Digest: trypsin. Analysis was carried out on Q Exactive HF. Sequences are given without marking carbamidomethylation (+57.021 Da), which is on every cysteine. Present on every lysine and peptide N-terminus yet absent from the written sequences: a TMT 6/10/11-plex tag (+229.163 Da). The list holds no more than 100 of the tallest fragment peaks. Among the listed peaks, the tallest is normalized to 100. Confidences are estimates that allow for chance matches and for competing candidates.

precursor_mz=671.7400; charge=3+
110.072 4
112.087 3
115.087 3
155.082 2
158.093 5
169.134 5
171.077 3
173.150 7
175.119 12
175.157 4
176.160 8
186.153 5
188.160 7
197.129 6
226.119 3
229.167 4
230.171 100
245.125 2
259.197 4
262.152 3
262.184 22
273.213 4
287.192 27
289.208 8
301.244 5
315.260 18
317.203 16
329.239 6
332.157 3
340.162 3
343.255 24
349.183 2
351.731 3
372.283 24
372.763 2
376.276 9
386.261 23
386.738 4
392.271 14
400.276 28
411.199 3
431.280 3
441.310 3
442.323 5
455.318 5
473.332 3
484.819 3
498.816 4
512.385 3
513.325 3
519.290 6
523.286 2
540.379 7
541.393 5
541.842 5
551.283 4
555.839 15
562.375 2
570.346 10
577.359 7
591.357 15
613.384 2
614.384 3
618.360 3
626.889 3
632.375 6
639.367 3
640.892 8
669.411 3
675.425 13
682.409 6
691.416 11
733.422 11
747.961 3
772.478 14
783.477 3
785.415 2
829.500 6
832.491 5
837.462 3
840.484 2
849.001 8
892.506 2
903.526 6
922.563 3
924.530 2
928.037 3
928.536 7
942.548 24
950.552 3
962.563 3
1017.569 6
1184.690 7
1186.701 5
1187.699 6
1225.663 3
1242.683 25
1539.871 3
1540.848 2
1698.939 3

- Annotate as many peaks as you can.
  [(175.12, "y(1) +R"), (262.15, "y(2) +S"), (349.18, "y(3) +S"), (519.29, "y(5) +AV"), (632.38, "y(6) +I"), (733.42, "y(7) +T"), (832.49, "y(8) +V"), (903.53, "y(9) +A"), (1017.57, "y(10) +N"), (1242.68, "y(12) +PQ"), (849.00, "y(14)++ +PK"), (317.20, "b(1) +S"), (386.26, "b(3)++ +PK"), (498.82, "b(5)++ +PQ"), (555.84, "b(6)++ +N"), (591.36, "b(7)++ +A"), (640.89, "b(8)++ +V"), (691.42, "b(9)++ +T"), (747.96, "b(10)++ +I"), (783.48, "b(11)++ +A"), (158.09, "y(1)-NH3"), (245.13, "y(2)-NH3"), (332.16, "y(3)-NH3"), (1225.66, "y(12)-NH3"), (840.48, "y(14)-NH3++"), (682.41, "b(9)-H2O++"), (289.21, "a(1)"), (340.16, "int PQN"), (411.20, "int PQNA"), (112.09, "imm R-NH3"), (230.17, "intact tag")]

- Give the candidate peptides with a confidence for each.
  SPKPQNAVTIAVSSR - fairly confident

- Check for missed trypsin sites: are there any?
  None present.

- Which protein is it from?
  Cytosolic 5'-nucleotidase 1A (Nt5c1a, A3KFX0), residues 42 to 56.